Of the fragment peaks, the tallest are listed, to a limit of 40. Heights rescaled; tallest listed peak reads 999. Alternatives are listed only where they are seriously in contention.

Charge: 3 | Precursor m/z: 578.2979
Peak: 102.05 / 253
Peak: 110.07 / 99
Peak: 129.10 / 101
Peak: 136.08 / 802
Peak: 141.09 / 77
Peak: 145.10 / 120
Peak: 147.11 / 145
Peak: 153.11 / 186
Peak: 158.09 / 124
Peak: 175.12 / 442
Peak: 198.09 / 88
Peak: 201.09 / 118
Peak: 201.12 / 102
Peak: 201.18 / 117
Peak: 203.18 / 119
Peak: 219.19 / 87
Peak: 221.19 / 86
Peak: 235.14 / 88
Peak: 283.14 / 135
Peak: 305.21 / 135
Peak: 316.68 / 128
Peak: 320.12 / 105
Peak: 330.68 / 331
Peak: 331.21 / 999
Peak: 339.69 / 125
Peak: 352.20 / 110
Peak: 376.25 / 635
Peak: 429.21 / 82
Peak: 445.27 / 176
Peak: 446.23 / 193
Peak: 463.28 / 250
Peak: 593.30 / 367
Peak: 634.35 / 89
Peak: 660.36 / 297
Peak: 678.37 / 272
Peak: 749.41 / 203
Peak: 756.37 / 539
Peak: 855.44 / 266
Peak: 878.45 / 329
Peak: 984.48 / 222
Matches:
1. (+304.21)-ASNTAEVYFDGVR - 99%
Modified residues: an iTRAQ 8-plex tag on the N-terminus
Calculated monoisotopic mass: 1731.8735 Da
Share of listed intensity explained: 73%
Protein match: Very long-chain specific acyl-CoA dehydrogenase, mitochondrial (ACADVL, A0A452G2D9)
Position in protein: 304-316
Organism: Capra hircus
Observed mass: 1731.872 Da
Order not shown by the fragments: N3-T4, G11-V12
Fragment ions: 175.12 is y1 | 331.21 is y3 | 446.23 is y4 | 593.30 is y5 | 756.37 is y6 | 855.44 is y7 | 984.48 is y8 | 376.25 is b1 | 463.28 is b2 | 678.37 is b4 | 749.41 is b5 | 878.45 is b6 | 158.09 is y1-NH3 | 429.21 is y4-NH3 | 445.27 is b2-H2O | 660.36 is b4-H2O | 201.09 is int AE | 320.12 is int FDG | 102.05 is imm E | 136.08 is imm Y

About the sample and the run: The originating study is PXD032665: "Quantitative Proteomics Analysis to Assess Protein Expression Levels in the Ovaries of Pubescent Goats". Biological source: Capra hircus. Sample conditions: strain: Anhui white goat; material: ovary; itraq mix: prepubertal and pubertal ovaries. Digestion enzyme: trypsin. Spectra from Q Exactive HF.